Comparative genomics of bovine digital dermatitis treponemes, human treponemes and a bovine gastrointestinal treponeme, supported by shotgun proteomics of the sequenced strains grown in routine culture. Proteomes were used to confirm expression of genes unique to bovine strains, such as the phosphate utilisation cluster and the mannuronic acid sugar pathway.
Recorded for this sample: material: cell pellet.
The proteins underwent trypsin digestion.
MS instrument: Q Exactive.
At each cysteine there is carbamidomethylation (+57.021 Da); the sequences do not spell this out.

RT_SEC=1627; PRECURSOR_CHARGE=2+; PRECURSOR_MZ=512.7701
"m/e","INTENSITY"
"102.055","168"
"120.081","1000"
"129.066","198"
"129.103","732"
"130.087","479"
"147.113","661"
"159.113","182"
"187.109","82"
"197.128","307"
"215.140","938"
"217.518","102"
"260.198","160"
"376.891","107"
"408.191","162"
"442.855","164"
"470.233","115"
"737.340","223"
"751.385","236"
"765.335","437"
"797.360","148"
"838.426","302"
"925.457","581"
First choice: VSSPTAAEIK plus a sodium ion in place of a proton (+21.982 Da), site not determined
Confidence in the match: 0.90
Lower-ranked matches: -
Peak labels:
y1 147.113
y2 260.198
y7 751.385
y8 838.426
y9 925.457
b2 187.109
b8 765.335
y1-H2O 129.103
y1-NH3 130.087
a2 159.113
a8 737.340